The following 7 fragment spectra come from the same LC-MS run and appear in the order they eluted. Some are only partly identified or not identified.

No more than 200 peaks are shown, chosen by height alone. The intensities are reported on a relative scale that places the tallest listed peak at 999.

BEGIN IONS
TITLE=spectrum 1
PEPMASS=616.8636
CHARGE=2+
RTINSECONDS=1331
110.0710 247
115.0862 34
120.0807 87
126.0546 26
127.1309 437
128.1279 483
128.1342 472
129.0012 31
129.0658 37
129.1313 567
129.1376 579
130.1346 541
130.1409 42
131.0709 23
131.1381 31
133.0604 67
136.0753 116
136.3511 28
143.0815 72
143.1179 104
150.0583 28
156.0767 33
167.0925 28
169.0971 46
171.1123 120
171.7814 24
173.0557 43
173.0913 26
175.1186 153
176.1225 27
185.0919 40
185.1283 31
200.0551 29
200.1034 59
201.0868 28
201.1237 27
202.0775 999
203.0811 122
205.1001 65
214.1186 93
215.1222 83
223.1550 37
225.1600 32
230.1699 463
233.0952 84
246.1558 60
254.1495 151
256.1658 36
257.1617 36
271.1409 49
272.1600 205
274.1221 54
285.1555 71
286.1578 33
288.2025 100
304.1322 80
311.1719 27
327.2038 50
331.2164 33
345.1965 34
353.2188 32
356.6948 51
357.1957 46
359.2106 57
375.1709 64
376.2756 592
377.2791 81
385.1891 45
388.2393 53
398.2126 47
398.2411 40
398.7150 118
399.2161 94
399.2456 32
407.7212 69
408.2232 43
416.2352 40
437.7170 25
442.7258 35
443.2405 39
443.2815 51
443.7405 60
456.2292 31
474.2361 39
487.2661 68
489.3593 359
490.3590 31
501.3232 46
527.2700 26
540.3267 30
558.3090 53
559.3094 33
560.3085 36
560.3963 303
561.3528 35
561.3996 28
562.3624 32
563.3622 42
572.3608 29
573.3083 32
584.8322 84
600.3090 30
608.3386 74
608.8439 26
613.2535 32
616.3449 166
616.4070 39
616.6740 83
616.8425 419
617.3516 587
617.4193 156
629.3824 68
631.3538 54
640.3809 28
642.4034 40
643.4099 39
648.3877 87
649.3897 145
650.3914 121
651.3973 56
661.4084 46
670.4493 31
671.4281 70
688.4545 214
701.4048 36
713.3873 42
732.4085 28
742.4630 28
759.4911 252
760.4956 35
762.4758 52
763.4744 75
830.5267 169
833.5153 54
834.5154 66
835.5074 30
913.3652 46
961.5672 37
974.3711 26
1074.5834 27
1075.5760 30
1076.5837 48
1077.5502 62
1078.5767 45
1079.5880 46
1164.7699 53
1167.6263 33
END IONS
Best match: AVTMAAQAIK(+229.16)
Chance of being right: 99%
Other candidates: none
Assigned peaks: 376.2756 (y1); 129.1376 (reporter ion); 129.1313 (reporter ion); 130.1346 (reporter ion); 128.1279 (reporter ion); 128.1342 (reporter ion); 230.1699 (cleaved tag); 127.1309 (reporter ion); 489.3593 (y2); 560.3963 (y3); 759.4911 (y5); 688.4545 (y4); 272.1600 (b3); 830.5267 (y6); 254.1495 (b3-H2O); 171.1123 (b2); 143.1179 (a2); 377.2791 (y1 isotope); 304.1322 (int TMA); 671.4281 (y4-NH3); 375.1709 (int TMAA); 274.1221 (int MAA); 271.1409 (int AAQ); 385.1891 (b4-H2O); 130.1409 (reporter ion); 474.2361 (b5); 961.5672 (y7); 760.4956 (y5 isotope); 490.3590 (y2 isotope); 456.2292 (b5-H2O); 131.1381 (reporter ion); 561.3996 (y3 isotope); 742.4630 (y5-NH3)

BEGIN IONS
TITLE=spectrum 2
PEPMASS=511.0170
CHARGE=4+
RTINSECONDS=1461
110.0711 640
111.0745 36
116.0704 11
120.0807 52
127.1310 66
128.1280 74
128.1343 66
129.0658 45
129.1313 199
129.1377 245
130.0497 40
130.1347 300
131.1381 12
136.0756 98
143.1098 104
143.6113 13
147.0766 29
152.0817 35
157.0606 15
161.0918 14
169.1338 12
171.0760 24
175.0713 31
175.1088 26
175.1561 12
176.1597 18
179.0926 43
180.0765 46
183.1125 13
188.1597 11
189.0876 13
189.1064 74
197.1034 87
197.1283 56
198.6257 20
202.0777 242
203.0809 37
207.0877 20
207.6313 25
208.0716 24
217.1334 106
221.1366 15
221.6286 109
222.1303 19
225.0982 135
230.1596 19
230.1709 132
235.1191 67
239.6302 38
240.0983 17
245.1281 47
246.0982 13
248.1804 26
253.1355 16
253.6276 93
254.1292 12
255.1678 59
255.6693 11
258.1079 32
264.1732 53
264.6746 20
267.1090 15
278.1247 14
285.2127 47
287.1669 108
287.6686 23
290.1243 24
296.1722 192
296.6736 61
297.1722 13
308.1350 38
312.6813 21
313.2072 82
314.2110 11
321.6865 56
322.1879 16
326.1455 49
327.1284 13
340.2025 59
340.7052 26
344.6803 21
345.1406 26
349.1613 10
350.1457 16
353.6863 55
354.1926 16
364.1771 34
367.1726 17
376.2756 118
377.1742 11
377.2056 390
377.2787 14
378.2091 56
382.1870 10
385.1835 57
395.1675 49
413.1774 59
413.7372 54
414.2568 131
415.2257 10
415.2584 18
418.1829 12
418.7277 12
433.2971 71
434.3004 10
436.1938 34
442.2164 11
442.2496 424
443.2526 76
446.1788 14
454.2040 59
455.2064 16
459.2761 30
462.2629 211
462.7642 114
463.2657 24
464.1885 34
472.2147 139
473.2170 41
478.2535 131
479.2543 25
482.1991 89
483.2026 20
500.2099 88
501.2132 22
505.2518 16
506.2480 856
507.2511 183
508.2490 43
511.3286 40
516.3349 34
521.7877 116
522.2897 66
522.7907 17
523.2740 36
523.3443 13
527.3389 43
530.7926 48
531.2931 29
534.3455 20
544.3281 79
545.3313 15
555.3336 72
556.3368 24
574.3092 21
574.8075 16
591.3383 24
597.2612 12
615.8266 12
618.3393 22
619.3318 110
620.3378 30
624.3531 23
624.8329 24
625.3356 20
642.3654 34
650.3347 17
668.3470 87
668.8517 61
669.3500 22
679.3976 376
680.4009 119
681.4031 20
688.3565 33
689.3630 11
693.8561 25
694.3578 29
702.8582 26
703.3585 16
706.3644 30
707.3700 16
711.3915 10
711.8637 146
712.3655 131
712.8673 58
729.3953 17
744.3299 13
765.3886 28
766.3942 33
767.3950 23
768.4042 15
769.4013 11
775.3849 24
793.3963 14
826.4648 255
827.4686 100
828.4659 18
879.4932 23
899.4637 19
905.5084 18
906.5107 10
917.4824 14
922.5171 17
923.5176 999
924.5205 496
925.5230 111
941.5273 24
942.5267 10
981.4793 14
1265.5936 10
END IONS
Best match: no confident match

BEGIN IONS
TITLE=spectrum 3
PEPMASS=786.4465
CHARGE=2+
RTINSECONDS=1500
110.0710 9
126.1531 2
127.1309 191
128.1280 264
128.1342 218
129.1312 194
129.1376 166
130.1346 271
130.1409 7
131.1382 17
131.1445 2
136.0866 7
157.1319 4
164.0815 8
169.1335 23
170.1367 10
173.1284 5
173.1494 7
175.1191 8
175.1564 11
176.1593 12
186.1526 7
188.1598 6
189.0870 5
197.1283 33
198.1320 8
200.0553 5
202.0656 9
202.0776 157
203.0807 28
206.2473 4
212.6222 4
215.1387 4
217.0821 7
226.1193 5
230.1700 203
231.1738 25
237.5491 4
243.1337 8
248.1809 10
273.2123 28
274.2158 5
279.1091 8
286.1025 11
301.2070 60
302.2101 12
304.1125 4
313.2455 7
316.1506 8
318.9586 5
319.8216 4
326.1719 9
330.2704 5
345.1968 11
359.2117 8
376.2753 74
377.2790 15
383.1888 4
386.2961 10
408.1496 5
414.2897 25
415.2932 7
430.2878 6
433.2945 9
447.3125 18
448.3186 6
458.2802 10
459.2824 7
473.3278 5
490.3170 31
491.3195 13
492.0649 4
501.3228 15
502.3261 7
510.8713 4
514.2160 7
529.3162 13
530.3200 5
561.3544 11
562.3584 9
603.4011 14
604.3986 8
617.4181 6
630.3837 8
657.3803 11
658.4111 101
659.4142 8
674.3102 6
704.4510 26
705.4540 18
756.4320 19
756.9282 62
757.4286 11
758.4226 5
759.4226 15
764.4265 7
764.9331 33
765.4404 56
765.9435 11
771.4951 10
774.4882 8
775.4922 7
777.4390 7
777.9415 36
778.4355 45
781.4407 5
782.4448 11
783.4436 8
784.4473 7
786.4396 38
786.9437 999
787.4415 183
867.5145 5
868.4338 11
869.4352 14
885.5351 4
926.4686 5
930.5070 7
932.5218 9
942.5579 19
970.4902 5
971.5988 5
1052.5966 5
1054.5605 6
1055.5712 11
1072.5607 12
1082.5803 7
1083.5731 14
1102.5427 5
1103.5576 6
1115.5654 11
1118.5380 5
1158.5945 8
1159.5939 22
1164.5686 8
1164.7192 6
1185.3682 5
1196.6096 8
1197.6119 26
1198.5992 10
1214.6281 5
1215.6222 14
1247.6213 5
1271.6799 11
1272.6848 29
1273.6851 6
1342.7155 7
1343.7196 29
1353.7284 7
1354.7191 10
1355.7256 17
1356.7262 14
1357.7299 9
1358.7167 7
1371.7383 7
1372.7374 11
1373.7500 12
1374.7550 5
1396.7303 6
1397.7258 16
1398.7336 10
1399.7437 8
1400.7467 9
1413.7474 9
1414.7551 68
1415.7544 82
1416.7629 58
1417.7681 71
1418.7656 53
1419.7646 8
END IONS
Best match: (+229.16)-ALSHDN(+0.98)TLNK(+229.16)
Chance of being right: 98%
Other candidates: none
Assigned peaks: 130.1346 (reporter ion); 128.1280 (reporter ion); 128.1342 (reporter ion); 230.1700 (cleaved tag); 129.1312 (reporter ion); 127.1309 (reporter ion); 129.1376 (reporter ion); 376.2753 (y1); 301.2070 (b1); 786.4396 (parent²⁺); 490.3170 (y2); 273.2123 (a1); 704.4510 (y4); 231.1738 (cleaved tag isotope); 414.2897 (b2); 705.4540 (y4 isotope); 131.1382 (reporter ion); 377.2790 (y1 isotope); 501.3228 (b3); 603.4011 (y3); 491.3195 (y2 isotope); 302.2101 (b1 isotope); 868.4338 (b6); 1271.6799 (y9); 386.2961 (a2); 110.0710 (Imm-H); 1196.6096 (b9); 1158.5945 (y8); 415.2932 (b2 isotope); 502.3261 (b3 isotope); 777.4390 (parent-H2O²⁺); 130.1409 (reporter ion); 274.2158 (a1 isotope); 473.3278 (a3); 131.1445 (reporter ion)

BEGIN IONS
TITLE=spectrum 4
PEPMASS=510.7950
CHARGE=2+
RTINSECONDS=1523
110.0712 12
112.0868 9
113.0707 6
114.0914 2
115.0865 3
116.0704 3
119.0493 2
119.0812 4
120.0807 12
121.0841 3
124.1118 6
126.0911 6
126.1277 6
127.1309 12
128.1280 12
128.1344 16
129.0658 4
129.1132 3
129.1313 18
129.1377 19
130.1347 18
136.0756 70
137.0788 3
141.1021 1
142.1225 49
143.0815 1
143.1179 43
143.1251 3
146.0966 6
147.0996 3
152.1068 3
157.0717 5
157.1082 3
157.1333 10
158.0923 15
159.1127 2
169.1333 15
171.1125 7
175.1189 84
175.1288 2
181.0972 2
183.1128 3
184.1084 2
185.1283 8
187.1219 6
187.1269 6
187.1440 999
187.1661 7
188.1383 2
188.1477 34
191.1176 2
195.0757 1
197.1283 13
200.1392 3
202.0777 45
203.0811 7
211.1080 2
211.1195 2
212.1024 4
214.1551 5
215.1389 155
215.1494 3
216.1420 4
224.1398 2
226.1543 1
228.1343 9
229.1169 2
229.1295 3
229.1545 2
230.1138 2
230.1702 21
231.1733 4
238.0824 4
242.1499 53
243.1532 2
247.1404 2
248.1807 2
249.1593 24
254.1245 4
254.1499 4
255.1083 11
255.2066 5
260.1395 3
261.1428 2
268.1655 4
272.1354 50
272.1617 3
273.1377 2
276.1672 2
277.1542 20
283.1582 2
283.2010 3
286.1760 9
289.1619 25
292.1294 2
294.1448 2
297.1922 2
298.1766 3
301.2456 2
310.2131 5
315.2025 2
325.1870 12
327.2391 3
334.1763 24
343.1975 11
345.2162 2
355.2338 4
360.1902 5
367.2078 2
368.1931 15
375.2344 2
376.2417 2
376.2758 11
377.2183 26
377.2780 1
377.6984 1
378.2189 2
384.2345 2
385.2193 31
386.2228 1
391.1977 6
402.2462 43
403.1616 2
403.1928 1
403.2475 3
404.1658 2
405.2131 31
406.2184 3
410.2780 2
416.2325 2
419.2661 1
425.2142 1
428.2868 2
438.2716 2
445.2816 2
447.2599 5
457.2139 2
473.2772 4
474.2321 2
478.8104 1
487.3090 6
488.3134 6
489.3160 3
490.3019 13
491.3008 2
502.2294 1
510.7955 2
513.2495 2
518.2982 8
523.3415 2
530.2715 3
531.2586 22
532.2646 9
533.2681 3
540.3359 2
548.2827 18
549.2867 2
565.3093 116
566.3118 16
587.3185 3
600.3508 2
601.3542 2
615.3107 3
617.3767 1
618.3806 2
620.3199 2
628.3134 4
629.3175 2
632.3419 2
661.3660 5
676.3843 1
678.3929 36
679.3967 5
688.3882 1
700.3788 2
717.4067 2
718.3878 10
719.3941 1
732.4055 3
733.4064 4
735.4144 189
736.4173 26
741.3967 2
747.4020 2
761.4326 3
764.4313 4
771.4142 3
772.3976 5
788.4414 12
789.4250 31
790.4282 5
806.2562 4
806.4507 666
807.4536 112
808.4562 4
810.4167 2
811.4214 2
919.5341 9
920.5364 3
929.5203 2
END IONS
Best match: TIAGLYLNR
Chance of being right: 99%
Other candidates: none
Assigned peaks: 187.1440 (a2); 806.4507 (y7); 735.4144 (y6); 215.1389 (b2); 565.3093 (y4); 807.4536 (y7 isotope); 175.1189 (y1); 136.0756 (Imm-Y); 242.1499 (int IAG); 272.1354 (y2-NH3); 143.1179 (int GL-CO); 402.2462 (y3); 678.3929 (y5); 188.1477 (a2 isotope); 385.2193 (y3-NH3); 405.2131 (int AGLY); 789.4250 (y7-NH3); 736.4173 (y6 isotope); 289.1619 (y2); 249.1593 (int LY-CO); 334.1763 (int GLY); 277.1542 (int LY); 129.1377 (reporter ion); 548.2827 (y4-NH3); 129.1313 (reporter ion); 130.1347 (reporter ion); 128.1344 (reporter ion); 566.3118 (y4 isotope); 158.0923 (y1-NH3); 197.1283 (b2-H2O); 127.1309 (reporter ion); 128.1280 (reporter ion); 325.1870 (b4-H2O); 343.1975 (b4); 718.3878 (y6-NH3); 157.1333 (int IA-CO); 286.1760 (b3); 112.0868 (Imm-R-NH3); 919.5341 (y8); 228.1343 (int LN); 185.1283 (int IA); 171.1125 (int GL); 126.1277 (reporter ion); 391.1977 (int YLN); 790.4282 (y7-NH3 isotope); 447.2599 (int GLYL); 679.3967 (y5 isotope); 661.3660 (y5-NH3); 216.1420 (b2 isotope); 268.1655 (b3-H2O); 129.0658 (int AG); 355.2338 (int IAGL); 808.4562 (y7 2nd isotope); 403.2475 (y3 isotope); 129.1132 (Imm-R); 157.1082 (y1-H2O); 137.0788 (Imm-Y isotope); 200.1392 (int LN-CO); 920.5364 (y8 isotope); 406.2184 (int AGLY isotope); 549.2867 (y4-NH3 isotope); 510.7955 (parent²⁺); 438.2716 (b5-H2O); 273.1377 (y2-NH3 isotope); 243.1532 (int IAG isotope); 315.2025 (a4); 384.2345 (y3-H2O); 283.1582 (y4²⁺); 386.2228 (y3-NH3 isotope); 719.3941 (y6-NH3 isotope)

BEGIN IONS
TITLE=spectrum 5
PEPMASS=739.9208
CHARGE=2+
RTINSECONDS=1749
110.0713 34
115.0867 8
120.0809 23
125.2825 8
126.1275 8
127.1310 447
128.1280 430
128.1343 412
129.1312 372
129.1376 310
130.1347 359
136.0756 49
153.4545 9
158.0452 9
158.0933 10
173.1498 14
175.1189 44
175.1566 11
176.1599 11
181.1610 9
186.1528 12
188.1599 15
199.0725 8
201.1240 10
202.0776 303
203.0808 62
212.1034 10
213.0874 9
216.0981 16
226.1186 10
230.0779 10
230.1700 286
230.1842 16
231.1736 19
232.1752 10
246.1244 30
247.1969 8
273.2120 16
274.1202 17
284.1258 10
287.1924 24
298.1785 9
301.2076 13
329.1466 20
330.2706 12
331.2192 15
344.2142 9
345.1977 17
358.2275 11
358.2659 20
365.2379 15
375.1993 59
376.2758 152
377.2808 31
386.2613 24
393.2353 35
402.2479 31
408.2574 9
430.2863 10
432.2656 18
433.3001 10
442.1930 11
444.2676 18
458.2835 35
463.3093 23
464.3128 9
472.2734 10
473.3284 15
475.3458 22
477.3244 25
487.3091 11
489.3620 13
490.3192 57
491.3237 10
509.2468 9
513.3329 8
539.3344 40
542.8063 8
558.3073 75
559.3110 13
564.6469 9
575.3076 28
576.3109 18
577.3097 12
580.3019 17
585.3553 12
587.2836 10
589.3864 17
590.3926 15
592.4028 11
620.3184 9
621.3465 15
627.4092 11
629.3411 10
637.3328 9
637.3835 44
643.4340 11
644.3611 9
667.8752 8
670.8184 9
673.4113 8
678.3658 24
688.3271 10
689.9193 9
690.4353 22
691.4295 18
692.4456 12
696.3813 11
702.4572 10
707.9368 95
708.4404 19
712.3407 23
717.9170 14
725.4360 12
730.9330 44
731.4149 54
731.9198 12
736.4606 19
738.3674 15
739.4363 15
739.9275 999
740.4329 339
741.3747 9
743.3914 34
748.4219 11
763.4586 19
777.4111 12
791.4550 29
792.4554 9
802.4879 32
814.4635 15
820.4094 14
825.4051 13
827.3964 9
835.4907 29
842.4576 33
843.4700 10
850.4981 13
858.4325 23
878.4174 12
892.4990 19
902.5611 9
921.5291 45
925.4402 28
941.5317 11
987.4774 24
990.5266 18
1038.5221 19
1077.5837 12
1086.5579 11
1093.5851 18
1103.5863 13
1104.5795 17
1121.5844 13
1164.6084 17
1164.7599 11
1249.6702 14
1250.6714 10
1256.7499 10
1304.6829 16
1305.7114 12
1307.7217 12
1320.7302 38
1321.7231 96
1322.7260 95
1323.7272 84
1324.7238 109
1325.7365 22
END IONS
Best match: (+229.16)-GVGDANVFGGK(+229.16)
Chance of being right: 99%
Other candidates: none
Assigned peaks: 739.9275 (parent²⁺); 127.1310 (reporter ion); 128.1280 (reporter ion); 128.1343 (reporter ion); 129.1312 (reporter ion); 130.1347 (reporter ion); 740.4329 (parent²⁺ isotope); 129.1376 (reporter ion); 230.1700 (cleaved tag); 376.2758 (y1); 558.3073 (b4); 490.3192 (y3); 731.4149 (parent-NH3²⁺); 921.5291 (y7); 637.3835 (y4); 743.3914 (b6); 842.4576 (b7); 377.2808 (y1 isotope); 287.1924 (b1); 386.2613 (b2); 120.0809 (Imm-F); 358.2659 (a2); 736.4606 (y5); 231.1736 (cleaved tag isotope); 1093.5851 (y9); 814.4635 (a7); 850.4981 (y6); 559.3110 (b4 isotope); 731.9198 (parent-NH3²⁺ isotope); 1086.5579 (b10-NH3); 629.3411 (b5); 491.3237 (y3 isotope); 433.3001 (y2); 126.1275 (reporter ion)

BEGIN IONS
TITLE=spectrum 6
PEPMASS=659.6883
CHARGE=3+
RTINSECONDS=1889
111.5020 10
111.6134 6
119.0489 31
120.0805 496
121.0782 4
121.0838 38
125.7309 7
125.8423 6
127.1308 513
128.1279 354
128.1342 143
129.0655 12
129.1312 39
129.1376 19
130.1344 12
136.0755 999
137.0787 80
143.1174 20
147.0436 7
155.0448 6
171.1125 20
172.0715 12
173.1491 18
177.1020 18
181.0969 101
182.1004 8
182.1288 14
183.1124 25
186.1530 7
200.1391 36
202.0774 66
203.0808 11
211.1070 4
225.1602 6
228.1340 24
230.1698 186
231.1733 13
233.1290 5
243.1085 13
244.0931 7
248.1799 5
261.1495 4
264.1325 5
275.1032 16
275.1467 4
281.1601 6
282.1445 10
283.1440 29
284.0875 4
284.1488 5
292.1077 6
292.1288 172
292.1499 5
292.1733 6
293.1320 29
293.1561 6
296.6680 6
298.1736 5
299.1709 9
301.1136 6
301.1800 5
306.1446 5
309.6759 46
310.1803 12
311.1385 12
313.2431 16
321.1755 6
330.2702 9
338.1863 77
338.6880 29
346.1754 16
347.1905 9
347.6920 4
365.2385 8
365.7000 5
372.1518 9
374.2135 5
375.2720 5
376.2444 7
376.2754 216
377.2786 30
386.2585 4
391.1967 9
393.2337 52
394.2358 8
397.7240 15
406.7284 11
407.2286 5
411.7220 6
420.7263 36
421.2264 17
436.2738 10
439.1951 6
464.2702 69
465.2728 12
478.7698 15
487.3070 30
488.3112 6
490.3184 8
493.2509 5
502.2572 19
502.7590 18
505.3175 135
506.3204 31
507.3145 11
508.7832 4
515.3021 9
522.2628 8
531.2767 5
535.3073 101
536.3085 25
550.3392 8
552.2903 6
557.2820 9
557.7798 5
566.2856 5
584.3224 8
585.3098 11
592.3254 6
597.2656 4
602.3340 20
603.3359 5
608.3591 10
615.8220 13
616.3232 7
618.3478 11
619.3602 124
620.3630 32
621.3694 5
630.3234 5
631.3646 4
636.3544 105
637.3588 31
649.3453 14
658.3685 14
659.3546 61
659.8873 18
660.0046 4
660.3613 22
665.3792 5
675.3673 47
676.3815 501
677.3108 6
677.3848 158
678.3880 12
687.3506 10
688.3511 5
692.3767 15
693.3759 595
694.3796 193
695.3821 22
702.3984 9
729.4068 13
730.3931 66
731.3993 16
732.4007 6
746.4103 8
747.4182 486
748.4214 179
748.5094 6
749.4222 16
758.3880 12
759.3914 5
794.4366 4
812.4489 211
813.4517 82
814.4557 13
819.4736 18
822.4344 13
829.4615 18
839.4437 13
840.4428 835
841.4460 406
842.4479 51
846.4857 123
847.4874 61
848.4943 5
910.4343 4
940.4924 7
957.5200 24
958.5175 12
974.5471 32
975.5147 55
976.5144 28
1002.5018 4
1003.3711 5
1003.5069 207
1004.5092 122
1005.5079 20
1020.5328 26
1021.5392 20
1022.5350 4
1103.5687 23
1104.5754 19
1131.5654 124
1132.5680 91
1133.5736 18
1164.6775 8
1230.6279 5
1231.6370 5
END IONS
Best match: (+229.16)-YAATGFYQVAGNEK(+229.16)
Chance of being right: 99%
Other candidates: none
Assigned peaks: 136.0755 (Imm-Y); 840.4428 (b6); 693.3759 (b5); 127.1308 (reporter ion); 676.3815 (y4); 120.0805 (Imm-F); 747.4182 (y5); 841.4460 (b6 isotope); 128.1279 (reporter ion); 376.2754 (y1); 812.4489 (a6); 1003.5069 (b7); 694.3796 (b5 isotope); 230.1698 (cleaved tag); 748.4214 (y5 isotope); 292.1288 (int YQ); 677.3848 (y4 isotope); 128.1342 (reporter ion); 505.3175 (y2); 1131.5654 (b8); 619.3602 (y3); 846.4857 (y6); 1004.5092 (b7 isotope); 636.3544 (b4); 535.3073 (b3); 1132.5680 (b8 isotope); 813.4517 (a6 isotope); 137.0787 (Imm-Y isotope); 464.2702 (b2); 730.3931 (y5-NH3); 847.4874 (y6 isotope); 975.5147 (a7); 393.2337 (b1); 842.4479 (b6 2nd isotope); 675.3673 (b5-H2O); 129.1312 (reporter ion); 121.0838 (Imm-F isotope); 200.1391 (int QV-CO); 620.3630 (y3 isotope); 974.5471 (y7); 637.3588 (b4 isotope); 506.3204 (y2 isotope); 377.2786 (y1 isotope); 487.3070 (y2-H2O); 283.1440 (int FY-CO); 293.1320 (int YQ isotope); 976.5144 (a7 isotope); 536.3085 (b3 isotope); 228.1340 (int QV); 957.5200 (y7-NH3); 1103.5687 (a8); 695.3821 (b5 2nd isotope); 171.1125 (int VA); 1005.5079 (b7 2nd isotope); 602.3340 (y3-NH3); 143.1174 (int VA-CO); 129.1376 (reporter ion); 1104.5754 (a8 isotope); 1133.5736 (b8 2nd isotope); 829.4615 (y6-NH3); 731.3993 (y5-NH3 isotope); 749.4222 (y5 2nd isotope); 478.7698 (y7-H2O²⁺); 658.3685 (y4-H2O); 814.4557 (a6 2nd isotope); 231.1733 (cleaved tag isotope); 822.4344 (b6-H2O); 243.1085 (int AGN); 729.4068 (y5-H2O); 130.1344 (reporter ion); 958.5175 (y7-NH3 isotope); 311.1385 (int FY); 465.2728 (b2 isotope); 172.0715 (int GN); 678.3880 (y4 2nd isotope); 129.0655 (int AG); 507.3145 (a3); 618.3478 (b4-H2O); 608.3591 (a4); 436.2738 (a2); 391.1967 (int YQV); 372.1518 (int AGNE); 299.1709 (int QVA); 365.2385 (a1); 394.2358 (b1 isotope); 244.0931 (int NE); 301.1136 (int GNE); 732.4007 (y5-NH3 2nd isotope); 488.3112 (y2-H2O isotope); 439.1951 (int FYQ); 665.3792 (a5); 306.1446 (int TGF); 374.2135 (y5²⁺); 848.4943 (y6 2nd isotope); 301.1800 (y3-H2O²⁺); 1231.6370 (b9 isotope); 621.3694 (y3 2nd isotope); 284.1488 (int FY-CO isotope); 603.3359 (y3-NH3 isotope); 1230.6279 (b9); 365.7000 (y5-NH3²⁺); 264.1325 (int YQ-CO)

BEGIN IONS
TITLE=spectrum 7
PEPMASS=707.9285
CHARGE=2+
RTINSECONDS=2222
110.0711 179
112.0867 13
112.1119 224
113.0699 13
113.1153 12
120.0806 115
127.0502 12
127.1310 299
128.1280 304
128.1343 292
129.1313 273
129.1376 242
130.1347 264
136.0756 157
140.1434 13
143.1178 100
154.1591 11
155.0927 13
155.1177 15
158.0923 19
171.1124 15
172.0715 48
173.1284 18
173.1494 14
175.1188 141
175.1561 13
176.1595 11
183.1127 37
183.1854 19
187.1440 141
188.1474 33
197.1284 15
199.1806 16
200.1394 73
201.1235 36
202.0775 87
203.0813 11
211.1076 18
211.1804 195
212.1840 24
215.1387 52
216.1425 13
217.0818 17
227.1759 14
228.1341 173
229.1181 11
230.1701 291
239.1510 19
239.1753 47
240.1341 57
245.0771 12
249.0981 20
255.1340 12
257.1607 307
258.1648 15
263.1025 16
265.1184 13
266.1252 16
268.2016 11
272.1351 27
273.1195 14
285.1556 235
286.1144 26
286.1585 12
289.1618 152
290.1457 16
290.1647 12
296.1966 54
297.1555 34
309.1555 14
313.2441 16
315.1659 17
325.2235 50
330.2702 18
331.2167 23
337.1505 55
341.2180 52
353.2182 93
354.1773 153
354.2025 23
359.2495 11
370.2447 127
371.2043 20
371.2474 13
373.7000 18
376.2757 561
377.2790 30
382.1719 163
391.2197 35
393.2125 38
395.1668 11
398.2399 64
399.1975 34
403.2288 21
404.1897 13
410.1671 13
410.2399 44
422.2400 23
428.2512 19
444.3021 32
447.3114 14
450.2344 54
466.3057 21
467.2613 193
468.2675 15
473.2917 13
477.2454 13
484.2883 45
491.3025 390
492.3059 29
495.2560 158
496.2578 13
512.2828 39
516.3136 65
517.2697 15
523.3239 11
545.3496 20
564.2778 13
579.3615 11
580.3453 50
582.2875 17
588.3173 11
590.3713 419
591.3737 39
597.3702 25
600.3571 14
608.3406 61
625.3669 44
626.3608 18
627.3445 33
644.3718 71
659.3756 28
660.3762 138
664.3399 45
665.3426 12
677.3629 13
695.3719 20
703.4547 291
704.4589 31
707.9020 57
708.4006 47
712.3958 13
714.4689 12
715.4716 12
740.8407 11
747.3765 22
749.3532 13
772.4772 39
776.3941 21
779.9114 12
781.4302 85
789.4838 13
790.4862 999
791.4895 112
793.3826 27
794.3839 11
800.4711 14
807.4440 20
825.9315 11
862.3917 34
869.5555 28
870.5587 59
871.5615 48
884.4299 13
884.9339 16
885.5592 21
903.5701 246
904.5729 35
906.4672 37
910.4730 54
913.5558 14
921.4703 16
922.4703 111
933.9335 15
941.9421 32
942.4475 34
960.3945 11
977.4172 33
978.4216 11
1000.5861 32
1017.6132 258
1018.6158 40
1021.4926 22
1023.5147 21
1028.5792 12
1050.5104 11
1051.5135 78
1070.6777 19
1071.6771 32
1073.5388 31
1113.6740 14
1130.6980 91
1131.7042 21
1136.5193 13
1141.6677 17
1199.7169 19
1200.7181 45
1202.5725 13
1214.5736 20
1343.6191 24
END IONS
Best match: GGGILNISLVDK(+229.16)
Chance of being right: 99%
Other candidates: none
Assigned peaks: 790.4862 (y5); 376.2757 (y1); 590.3713 (y3); 491.3025 (y2); 257.1607 (a4); 128.1280 (reporter ion); 127.1310 (reporter ion); 128.1343 (reporter ion); 703.4547 (y4); 230.1701 (cleaved tag); 129.1313 (reporter ion); 130.1347 (reporter ion); 1017.6132 (y7); 903.5701 (y6); 129.1376 (reporter ion); 285.1556 (b4); 228.1341 (int LN); 495.2560 (b6-NH3); 370.2447 (a5); 791.4895 (y5 isotope); 143.1178 (int GI-CO); 1130.6980 (y8); 200.1394 (int LN-CO); 398.2399 (b5); 608.3406 (b7-NH3); 341.2180 (int ILN); 172.0715 (b3); 484.2883 (a6); 625.3669 (b7); 1018.6158 (y7 isotope); 591.3737 (y3 isotope); 772.4772 (y5-H2O); 512.2828 (b6); 183.1127 (int IS-H2O); 201.1235 (int IS); 904.5729 (y6 isotope); 297.1555 (int NIS-H2O); 1000.5861 (y7-NH3); 704.4589 (y4 isotope); 377.2790 (y1 isotope); 492.3059 (y2 isotope); 597.3702 (a7); 1131.7042 (y8 isotope); 885.5592 (y6-H2O); 695.3719 (b8-NH3); 428.2512 (int LNIS); 173.1284 (int IS-CO); 315.1659 (int NIS); 199.1806 (int IL-CO); 258.1648 (a4 isotope); 171.1124 (int GI); 227.1759 (int IL); 1113.6740 (y8-NH3); 496.2578 (b6-NH3 isotope); 712.3958 (b8); 371.2474 (a5 isotope); 473.2917 (y2-H2O); 286.1585 (b4 isotope); 359.2495 (y1-NH3)

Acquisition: The sample was prepared from Chryseobacterium sp. P567. Conditions of this sample: strain: WX1; material: cells; time: 24 h; medium: doxycycline degradation medium. Enzyme: trypsin. The fragmentation method was HCD, and the measurements were made on Orbitrap Exploris 480.